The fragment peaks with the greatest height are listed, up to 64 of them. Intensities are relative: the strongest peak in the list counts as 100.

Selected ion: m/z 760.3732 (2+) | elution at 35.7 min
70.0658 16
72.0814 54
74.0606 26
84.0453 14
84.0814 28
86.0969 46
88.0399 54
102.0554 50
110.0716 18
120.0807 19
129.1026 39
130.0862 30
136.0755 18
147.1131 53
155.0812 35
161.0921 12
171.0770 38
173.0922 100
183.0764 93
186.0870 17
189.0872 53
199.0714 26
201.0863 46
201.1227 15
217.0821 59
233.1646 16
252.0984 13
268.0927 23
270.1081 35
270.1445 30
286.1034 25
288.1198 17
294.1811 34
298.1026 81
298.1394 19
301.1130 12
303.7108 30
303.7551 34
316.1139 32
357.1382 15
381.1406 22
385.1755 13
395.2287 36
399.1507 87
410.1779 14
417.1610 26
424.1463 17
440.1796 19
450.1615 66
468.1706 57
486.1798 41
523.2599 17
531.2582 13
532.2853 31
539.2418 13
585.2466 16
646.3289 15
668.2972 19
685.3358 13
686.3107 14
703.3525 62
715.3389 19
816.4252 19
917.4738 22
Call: EADTSVTLGNHTFK
ID confidence: firm
Lower-ranked matches: none close
Modified residues: none
Chemical formula: C65H102N18O24
Monoisotopic mass: 1518.7314 Da
Mass error: +0.3 ppm
Bond coverage: 11 of 13
From protein: GMP reductase (guaC, A0A3F3H096)
Position in protein: 23-36
Measured neutral mass: 1518.732 Da
Explained peaks:
ion	m/z
imm(V)	72.0814
imm(T)	74.0606
imm(E-H2O)	84.0453
imm(K-NH3)	84.0814
imm(L/I)	86.0969
imm(D)	88.0399
a1	102.0554
imm(H)	110.0716
imm(F)	120.0807
y1-H2O	129.1026
y1-NH3	130.0862
y1	147.1131
internal-TS-CO	161.0921
internal-TS-H2O	171.0770
a2	173.0922
b2-H2O	183.0764
internal-TS	189.0872
internal-DT-H2O	199.0714
b2	201.0863
internal-VT	201.1227
internal-DT	217.0821
a3	288.1198
y2	294.1811
b3-H2O	298.1026
b3	316.1139
y3	395.2287
b4-H2O	399.1507
internal-GNHT	410.1779
b4	417.1610
b5-H2O	486.1798
y4	532.2853
b6-H2O	585.2466
y5	646.3289
y6-H2O	685.3358
y6	703.3525
y7	816.4252
y8	917.4738

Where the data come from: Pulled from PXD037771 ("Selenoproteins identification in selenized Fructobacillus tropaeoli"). Organism(s): Fructobacillus tropaeoli. Sample details: strain: CRL 2034; material: cell-free extract; medium: MRSf; time: 24 h growth; extract: size-exclusion chromatography selenium peak fraction, trypsin digest. Proteolysis was carried out with trypsin. MS2 spectra: HCD, acquired on Q Exactive HF.